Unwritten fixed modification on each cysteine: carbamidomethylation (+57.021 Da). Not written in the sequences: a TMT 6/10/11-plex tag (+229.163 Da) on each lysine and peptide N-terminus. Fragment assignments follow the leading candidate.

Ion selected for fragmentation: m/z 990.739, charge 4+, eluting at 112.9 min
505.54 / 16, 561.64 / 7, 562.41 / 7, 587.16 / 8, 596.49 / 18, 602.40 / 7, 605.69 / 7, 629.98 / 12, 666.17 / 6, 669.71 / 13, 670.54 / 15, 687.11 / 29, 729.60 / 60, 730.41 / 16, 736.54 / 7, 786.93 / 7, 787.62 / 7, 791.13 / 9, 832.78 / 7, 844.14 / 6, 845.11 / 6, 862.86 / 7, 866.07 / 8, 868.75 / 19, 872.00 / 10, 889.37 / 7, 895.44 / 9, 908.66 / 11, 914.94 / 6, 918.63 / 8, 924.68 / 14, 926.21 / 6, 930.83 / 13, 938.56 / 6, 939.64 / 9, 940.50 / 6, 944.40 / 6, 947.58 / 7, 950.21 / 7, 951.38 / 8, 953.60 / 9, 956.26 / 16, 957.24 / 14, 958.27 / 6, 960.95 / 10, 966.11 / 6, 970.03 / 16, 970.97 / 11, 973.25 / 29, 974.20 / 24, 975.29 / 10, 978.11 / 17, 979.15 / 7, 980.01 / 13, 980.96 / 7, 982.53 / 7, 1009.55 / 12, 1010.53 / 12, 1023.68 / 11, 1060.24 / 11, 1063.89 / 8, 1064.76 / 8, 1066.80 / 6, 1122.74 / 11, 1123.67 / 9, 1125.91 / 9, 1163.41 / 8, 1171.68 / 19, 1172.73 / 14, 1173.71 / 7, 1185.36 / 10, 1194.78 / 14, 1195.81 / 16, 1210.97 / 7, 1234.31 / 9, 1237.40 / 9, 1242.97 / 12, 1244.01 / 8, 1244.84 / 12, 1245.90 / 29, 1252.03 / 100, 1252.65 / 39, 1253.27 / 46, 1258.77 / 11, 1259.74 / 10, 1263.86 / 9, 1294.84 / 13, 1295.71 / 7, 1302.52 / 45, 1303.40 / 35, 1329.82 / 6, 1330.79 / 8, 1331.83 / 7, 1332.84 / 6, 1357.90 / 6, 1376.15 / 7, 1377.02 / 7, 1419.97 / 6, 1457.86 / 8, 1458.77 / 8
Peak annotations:
1171.68 y9
1258.77 y10
629.98 y10(2+)
1329.82 y11
786.93 y14(2+)
908.66 y17(2+)
1066.80 y21(2+)
1252.03 y25(2+)
1302.52 y26(2+)
939.64 b6
1010.53 b7
940.50 b6 isotope
1172.73 y9 isotope
1259.74 y10 isotope
Sequences that fit:
#1 YCIN(deam)SAALSFTPADSSGTAEGGSGVASPAQADKAEL (tentative)
#2 YCINSAALSFTPADSSGTAEGGSGVASPAQADKAEL with an M+1 precursor (speculative)
Precursor neutral mass: 3958.927 Da

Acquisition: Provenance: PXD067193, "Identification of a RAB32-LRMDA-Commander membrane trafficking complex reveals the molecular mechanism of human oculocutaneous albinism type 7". Taxonomy: Homo sapiens. The digest was prepared with trypsin. MS2 fragmentation method: CID. Low-resolution MS/MS; allow 0.5 m/z on fragment masses.